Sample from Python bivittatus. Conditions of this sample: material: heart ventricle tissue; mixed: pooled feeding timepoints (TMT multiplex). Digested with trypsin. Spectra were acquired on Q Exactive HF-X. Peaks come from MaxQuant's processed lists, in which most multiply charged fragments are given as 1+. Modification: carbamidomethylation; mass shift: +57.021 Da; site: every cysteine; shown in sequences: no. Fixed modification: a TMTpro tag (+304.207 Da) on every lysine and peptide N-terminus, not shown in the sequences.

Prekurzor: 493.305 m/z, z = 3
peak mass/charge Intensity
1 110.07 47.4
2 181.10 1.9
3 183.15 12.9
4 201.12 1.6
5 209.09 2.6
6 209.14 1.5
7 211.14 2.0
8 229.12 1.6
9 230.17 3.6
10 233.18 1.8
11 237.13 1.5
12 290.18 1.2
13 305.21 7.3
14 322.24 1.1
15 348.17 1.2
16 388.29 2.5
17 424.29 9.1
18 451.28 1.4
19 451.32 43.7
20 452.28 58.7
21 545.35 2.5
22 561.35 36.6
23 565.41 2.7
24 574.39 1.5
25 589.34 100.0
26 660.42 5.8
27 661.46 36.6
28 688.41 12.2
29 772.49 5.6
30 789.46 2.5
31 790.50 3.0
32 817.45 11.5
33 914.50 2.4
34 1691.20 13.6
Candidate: FHVEPIK
How sure: almost certain, 99%
Modifications: only the fixed ones | Calculated monoisotopic mass: 1476.8950 Da | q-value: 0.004 | Protein's organism: Python bivittatus | Measured neutral mass: 1476.893 Da | Stretches of unproven order: none
Fragment annotation:
  451.32 y1+
  661.46 y3+
  790.50 y4+
  452.28 b1+
  589.34 b2+
  688.41 b3+
  817.45 b4+
  914.50 b5+
  772.49 y4-H2O+
  424.29 a1+
  561.35 a2+
  660.42 a3+
  789.46 a4+
  183.15 internal PI-CO
  201.12 internal VE-CO
  209.14 internal HV-CO
  211.14 internal PI
  229.12 internal VE
  237.13 internal HV
  110.07 immonium H
  305.21 tag ion